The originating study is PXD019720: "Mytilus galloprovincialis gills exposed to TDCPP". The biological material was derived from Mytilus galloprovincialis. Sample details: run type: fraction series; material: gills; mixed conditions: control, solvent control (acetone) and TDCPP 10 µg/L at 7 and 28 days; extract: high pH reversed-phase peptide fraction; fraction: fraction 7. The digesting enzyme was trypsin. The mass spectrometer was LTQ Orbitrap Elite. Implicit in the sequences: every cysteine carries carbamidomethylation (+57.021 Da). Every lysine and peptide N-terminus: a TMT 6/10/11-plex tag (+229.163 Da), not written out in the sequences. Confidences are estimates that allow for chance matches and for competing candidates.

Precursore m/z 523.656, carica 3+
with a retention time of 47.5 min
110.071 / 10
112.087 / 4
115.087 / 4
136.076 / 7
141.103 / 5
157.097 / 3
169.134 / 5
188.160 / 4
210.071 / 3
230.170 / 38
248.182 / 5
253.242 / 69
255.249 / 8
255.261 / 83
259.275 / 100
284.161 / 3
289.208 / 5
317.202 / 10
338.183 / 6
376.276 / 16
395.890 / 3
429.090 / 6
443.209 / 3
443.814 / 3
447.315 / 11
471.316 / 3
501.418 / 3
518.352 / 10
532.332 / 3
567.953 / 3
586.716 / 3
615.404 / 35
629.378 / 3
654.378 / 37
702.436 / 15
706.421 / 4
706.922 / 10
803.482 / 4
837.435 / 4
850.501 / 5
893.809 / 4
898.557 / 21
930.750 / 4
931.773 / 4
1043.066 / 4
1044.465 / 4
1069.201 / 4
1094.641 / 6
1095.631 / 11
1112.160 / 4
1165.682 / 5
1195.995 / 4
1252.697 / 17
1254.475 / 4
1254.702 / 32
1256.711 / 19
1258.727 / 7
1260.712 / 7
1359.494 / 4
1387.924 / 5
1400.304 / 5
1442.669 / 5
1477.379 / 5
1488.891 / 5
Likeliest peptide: SPTRPVSPAAK (confident)
Modifications: only the fixed ones; Theoretical neutral mass: 1567.9452 Da; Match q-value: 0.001; Protein match: Antigen KI-67 (MGAL_10B066930, A0A8B6CXX8)
What each peak is:
imm R-NH3 112.09
intact tag 230.17
int(PVS) 284.16
a1 289.21
b1 317.20
y1 376.28
y2 447.32
y3 518.35
y4 615.40
b4-NH3 654.38
y5 702.44
b6-NH3 850.50
y7 898.56